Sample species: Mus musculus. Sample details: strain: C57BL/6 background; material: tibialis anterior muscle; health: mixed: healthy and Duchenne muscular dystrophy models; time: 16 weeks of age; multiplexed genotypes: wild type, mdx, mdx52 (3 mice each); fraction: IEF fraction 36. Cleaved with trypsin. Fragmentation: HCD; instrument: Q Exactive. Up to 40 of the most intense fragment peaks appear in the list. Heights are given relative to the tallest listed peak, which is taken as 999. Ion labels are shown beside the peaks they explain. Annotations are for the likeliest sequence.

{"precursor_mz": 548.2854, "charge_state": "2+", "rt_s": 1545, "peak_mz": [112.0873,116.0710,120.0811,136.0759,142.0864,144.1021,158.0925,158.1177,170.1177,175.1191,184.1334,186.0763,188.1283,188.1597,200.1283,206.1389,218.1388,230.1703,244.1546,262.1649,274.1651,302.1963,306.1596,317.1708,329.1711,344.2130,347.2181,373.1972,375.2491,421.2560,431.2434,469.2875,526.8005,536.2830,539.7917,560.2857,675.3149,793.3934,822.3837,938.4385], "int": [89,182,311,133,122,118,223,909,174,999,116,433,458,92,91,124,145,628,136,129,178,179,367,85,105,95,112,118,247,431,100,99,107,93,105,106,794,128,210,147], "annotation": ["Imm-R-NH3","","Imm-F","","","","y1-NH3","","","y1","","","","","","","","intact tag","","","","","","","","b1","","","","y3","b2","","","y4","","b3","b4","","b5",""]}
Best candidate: (tmt)-NSEDFVR
P(correct): 99%
Mods: a TMT 6/10/11-plex tag on the N-terminus
Monoisotopic mass: 1094.5559 Da
Cleavages seen: 6 of 6
Stretches of unproven order: none